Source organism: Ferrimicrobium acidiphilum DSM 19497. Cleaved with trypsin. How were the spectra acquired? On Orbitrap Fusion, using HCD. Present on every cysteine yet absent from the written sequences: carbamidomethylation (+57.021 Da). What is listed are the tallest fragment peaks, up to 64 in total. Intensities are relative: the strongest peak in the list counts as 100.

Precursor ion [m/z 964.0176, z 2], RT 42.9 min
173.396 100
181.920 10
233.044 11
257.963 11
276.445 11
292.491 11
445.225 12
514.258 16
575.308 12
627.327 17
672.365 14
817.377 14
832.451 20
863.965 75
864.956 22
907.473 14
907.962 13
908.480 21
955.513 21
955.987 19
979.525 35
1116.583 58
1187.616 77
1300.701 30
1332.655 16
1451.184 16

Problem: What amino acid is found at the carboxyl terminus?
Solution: Residue: arginine (R).

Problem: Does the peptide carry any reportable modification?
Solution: Nope.

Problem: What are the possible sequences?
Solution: LSPSELIAHFNETISLR - very strong

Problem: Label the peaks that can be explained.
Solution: y(7) = 832.451, y(8) = 979.525, y(9) = 1116.583, y(10) = 1187.616, y(11) = 1300.701, y(15) 2+ = 863.965, y(16) 2+ = 907.473, b(5) = 514.258, b(6) = 627.327, precursor-NH3 2+ = 955.513

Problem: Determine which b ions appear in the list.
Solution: b5 and b6.

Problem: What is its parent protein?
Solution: Uncharacterized protein (FEAC_13850, A0A0D8FUC5), residues 86 to 102.

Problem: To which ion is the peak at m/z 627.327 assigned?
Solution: Ion: b(6). m/z: 627.327. Corresponds to the first 6 residues (LSPSEL), charge 1+.